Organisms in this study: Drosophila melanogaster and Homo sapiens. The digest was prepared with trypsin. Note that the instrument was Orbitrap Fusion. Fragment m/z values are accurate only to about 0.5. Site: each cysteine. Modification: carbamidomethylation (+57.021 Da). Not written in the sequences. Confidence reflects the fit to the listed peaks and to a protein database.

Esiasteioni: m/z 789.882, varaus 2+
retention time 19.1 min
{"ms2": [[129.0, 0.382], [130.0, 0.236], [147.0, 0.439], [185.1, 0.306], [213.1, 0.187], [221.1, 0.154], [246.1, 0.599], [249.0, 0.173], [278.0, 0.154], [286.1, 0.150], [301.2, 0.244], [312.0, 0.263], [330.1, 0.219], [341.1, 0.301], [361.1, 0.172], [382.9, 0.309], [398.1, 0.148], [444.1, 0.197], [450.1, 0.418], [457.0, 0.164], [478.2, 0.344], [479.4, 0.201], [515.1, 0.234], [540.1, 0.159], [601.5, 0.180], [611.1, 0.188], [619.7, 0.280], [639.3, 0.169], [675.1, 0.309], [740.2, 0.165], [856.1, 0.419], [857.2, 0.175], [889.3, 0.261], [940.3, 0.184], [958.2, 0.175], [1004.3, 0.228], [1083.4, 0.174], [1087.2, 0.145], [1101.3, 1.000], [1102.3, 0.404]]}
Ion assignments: 1101.3 -> y9, 246.1 -> y2, 147.0 -> y1, 1102.3 -> y9 isotope, 129.0 -> y1-18, 478.2 -> b4, 185.1 -> a2, 341.1 -> b3, 619.7 -> y10(2+), 889.3 -> y7, 1004.3 -> y8, 213.1 -> b2, 940.3 -> b8, 1083.4 -> y9-18, 361.1 -> y3, 639.3 -> y5
Match: LVQHPN(deam)SYFMDVK, 98%
Modified residues: deamidation on N6; Elemental formula: C72H107N17O21S; Taxon: Drosophila melanogaster; Neutral mass: 1577.749 Da; Order not shown by the fragments: L1-V2, S7-Y8, F9-M10